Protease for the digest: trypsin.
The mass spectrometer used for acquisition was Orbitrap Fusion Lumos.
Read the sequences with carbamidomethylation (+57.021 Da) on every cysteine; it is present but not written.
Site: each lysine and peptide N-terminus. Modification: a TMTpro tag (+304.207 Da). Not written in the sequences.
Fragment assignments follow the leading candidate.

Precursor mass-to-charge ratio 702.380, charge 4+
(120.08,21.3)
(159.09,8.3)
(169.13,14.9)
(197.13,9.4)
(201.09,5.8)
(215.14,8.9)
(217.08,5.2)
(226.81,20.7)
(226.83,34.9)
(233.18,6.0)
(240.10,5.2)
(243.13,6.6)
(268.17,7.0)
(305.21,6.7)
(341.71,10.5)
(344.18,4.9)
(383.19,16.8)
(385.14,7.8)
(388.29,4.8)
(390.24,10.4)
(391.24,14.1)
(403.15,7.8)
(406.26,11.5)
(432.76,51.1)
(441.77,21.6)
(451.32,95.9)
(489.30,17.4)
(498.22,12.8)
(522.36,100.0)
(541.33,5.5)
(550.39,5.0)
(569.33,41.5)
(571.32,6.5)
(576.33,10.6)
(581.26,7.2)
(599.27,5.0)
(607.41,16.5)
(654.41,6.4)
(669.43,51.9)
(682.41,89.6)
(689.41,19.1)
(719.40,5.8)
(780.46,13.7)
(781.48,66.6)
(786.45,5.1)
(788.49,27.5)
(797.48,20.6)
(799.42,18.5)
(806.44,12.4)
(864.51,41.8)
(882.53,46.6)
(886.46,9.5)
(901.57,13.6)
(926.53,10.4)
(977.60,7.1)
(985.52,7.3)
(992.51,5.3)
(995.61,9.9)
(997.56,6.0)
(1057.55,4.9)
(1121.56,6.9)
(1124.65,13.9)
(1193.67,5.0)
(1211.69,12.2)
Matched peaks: 451.32: y1 +K, 522.36: y2 +A, 669.43: y3 +F, 797.48: y4 +Q, 926.53: y5 +E, 997.56: y6 +A, 406.26: b1 +T, 569.33: b2 +Y, 682.41: b3 +L, 781.48: b4 +V, 882.53: b5 +T, 995.61: b6 +L, 1124.65: b7 +E, 1211.69: b8 +S, 780.46: y4-NH3, 864.51: b5-H2O, 977.60: b6-H2O, 1193.67: b8-H2O, 541.33: a2, 654.41: a3, 169.13: internal PV-CO, 197.13: internal PV, 201.09: internal AE, 215.14: internal TL, 217.08: internal ES, 243.13: internal LE, 268.17: internal PVA, 344.18: internal TLE, 383.19: internal PVAD, 403.15: internal ADDT, 498.22: internal PVADD, 599.27: internal PVADDT, 120.08: immonium F, 305.21: cleaved tag
Possible identities:
- TYLVTLESPVADDTAEQFAK, 99%
Modified residues: only the fixed ones
Chemical formula: C114[13C]14H202N24[15N]4O41
Calculated mass: 2805.4933 Da
Intensity explained: 67%
Bonds covered: 14 of 19
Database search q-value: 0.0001
Observed mass: 2805.491 Da
Apparently also in the isolation window: WVESWEVSPMAPVER, charge 3, m/z 702.69; its peaks: 571.32: y5, 719.40: b3, 799.42: y7, 806.44: b4, 985.52: y9, 1121.56: b6